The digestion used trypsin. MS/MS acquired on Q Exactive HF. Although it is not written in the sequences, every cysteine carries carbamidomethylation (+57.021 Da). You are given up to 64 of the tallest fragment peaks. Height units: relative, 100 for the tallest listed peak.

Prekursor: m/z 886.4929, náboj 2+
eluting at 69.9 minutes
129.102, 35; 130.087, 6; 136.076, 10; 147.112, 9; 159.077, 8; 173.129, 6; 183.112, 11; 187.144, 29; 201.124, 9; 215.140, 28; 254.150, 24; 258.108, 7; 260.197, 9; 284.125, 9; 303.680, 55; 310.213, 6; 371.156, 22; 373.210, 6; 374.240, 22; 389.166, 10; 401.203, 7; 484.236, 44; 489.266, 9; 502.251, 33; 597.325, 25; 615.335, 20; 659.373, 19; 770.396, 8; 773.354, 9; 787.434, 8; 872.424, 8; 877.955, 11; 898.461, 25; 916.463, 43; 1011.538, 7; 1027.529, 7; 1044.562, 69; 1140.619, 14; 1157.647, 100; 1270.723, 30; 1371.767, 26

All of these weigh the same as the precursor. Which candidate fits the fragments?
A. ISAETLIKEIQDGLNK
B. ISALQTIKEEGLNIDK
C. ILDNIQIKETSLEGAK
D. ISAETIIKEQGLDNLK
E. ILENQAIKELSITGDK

Candidate D: ISAETIIKEQGLDNLK. Number of matched b and y ions: 12 for A, 4 for B, 1 for C, 14 for D and 1 for E.

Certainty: secure
Identified fragments: 129.102 = y1-18, 130.087 = y1-17, 147.112 = y1, 159.077 = int. SA, 173.129 = a2, 183.112 = b2-18, 187.144 = int. TI-28, 201.124 = b2, 215.140 = int. TI, 254.150 = b3-18, 258.108 = int. EQ, 260.197 = y2, 373.210 = a4, 374.240 = y3, 389.166 = int. SAET, 401.203 = b4, 484.236 = b5-18, 489.266 = y4, 502.251 = b5, 597.325 = b6-18, 615.335 = b6, 659.373 = y6, 770.396 = y7-17, 787.434 = y7, 898.461 = y8-18, 916.463 = y8, 1027.529 = y9-17, 1044.562 = y9, 1140.619 = y10-17, 1157.647 = y10, 1270.723 = y11